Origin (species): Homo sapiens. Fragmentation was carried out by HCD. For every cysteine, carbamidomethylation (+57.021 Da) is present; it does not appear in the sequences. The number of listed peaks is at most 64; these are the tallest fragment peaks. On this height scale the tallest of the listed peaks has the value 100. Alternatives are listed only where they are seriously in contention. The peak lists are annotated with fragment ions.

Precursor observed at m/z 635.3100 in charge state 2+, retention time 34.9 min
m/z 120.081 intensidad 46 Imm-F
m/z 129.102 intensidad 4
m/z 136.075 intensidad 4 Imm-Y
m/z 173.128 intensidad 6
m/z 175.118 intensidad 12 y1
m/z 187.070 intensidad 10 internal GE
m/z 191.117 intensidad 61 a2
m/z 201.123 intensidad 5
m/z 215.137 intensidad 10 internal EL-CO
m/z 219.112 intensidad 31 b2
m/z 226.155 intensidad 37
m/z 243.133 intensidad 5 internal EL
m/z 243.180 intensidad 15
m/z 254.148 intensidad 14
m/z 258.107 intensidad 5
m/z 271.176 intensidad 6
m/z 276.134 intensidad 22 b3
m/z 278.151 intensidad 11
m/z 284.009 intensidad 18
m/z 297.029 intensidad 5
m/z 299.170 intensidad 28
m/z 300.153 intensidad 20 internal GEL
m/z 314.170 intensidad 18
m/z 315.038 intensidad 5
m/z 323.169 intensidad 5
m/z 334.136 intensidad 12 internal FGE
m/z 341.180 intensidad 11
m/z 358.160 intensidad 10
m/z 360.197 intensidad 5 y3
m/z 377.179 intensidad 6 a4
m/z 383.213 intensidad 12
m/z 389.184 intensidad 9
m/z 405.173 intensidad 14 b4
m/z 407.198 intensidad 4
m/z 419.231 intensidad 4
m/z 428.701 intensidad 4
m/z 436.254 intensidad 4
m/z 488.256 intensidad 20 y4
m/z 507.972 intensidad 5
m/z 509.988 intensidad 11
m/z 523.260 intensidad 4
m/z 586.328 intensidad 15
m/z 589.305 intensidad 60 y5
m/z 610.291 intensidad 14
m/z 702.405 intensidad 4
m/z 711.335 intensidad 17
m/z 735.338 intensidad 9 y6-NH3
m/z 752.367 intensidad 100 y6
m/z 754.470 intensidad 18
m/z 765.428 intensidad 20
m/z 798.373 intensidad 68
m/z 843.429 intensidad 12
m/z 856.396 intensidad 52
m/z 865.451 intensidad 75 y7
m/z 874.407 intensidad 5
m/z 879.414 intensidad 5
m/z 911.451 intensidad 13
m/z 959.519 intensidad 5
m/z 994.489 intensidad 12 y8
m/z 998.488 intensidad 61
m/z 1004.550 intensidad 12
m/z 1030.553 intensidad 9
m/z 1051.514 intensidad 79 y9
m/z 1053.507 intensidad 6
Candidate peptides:
- AFGELYTQNAR [0.90]
Molecular formula: C56H84N16O18
Error: -7.5 ppm
Backbone bonds with an ion: 8 of 10
Protein's organism: Homo sapiens
Neutral mass: 1268.605 Da
Order taken from the database: A1-F2, N9-A10